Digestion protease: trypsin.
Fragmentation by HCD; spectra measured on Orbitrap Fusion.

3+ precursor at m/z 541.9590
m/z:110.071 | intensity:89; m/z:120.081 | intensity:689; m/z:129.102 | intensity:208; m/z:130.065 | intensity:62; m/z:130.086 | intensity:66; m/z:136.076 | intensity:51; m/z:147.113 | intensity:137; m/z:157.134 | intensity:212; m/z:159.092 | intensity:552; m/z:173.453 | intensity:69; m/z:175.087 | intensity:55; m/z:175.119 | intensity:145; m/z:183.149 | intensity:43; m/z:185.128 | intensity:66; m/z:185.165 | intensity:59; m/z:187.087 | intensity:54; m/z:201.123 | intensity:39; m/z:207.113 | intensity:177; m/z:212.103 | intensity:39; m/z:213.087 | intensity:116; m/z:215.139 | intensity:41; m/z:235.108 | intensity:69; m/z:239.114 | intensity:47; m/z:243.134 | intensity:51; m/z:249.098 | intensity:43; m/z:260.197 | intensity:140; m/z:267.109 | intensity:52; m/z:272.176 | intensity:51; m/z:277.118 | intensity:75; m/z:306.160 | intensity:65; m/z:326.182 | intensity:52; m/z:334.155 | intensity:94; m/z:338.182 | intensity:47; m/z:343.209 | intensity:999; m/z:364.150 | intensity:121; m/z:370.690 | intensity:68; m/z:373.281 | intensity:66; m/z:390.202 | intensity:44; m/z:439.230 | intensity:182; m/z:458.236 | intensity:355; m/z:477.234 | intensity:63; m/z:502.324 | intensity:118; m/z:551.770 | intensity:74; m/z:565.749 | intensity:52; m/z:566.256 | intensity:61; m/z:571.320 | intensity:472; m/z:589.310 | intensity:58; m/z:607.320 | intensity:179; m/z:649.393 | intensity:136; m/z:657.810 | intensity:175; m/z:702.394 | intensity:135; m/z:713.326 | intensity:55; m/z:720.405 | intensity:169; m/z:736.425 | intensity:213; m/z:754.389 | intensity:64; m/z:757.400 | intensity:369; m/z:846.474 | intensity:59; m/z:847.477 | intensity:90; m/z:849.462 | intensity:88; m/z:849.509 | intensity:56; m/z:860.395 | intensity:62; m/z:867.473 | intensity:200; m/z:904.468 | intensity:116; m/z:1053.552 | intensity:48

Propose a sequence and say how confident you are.
1) LSHTPAIFWLDPAR [0.99]

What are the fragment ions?
- y1, 175.119
- y3, 343.209
- y4, 458.236
- y5, 571.320
- y6, 757.400
- y7, 904.468
- b2, 201.123
- b3, 338.182
- b4, 439.230
- b6, 607.320
- b7, 720.405
- b8, 867.473
- b9, 1053.552
- y3-NH3, 326.182
- y6-NH3 2+, 370.690
- b6-H2O, 589.310
- b7-H2O, 702.394
- b8-H2O, 849.462
- int(AI-CO), 157.134
- int(AI), 185.128
- int(DP), 213.087
- int(HT), 239.114
- int(FW-CO), 306.160
- int(FW), 334.155
- imm(H), 110.071
- imm(F), 120.081
- imm(W), 159.092

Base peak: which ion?
The ion y3 gives the peak at m/z 343.209; it corresponds to the last 3 residues (PAR), charge 1+.

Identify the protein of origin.
Isocitrate dehydrogenase [NADP] (icd, A0AA86ANI6, Sulfurospirillum multivorans), residues 482 to 495.

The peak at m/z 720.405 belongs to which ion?
At m/z 720.405 the ion is b7, which denotes the first 7 residues (LSHTPAI), charge 1+.